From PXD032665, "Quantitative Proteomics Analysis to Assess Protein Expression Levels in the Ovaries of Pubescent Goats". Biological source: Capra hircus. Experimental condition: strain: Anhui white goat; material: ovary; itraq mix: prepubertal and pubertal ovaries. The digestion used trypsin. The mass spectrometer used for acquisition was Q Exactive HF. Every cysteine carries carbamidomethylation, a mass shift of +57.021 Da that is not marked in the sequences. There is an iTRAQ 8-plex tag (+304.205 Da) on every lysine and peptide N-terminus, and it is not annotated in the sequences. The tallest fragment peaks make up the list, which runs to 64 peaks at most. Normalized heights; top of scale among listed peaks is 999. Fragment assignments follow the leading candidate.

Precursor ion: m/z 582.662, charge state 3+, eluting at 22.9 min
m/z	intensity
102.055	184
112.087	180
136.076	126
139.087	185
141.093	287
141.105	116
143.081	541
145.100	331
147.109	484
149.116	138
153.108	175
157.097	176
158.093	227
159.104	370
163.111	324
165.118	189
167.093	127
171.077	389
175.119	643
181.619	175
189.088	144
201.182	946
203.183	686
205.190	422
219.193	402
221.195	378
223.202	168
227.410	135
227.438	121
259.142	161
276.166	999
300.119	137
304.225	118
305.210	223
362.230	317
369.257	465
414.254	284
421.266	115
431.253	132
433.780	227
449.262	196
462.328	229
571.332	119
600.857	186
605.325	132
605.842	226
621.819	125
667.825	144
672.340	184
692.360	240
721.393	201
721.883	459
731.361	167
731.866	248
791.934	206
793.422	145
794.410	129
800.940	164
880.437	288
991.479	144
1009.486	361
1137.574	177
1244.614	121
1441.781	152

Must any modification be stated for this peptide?
No, none to report.

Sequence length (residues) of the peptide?
The peptide is 10 residues long.

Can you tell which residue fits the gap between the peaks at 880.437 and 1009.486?
A residue mass of 129.043, that of glutamate (E), matches the observed gap of 129.049.

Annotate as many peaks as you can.
276.166 y2 | 175.119 y1 | 369.257 b1^2 | 1009.486 y9 | 880.437 y8 | 692.360 y6 | 433.780 b2^2 | 158.093 y1-NH3 | 605.842 b6-H2O^2 | 305.210 cleaved tag | 102.055 imm E | 112.087 imm R-NH3 | 259.142 y2-NH3 | 991.479 y9-H2O | 605.325 y5 | 571.332 b5^2

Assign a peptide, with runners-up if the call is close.
1. KESTSSLETR: near certain, 99%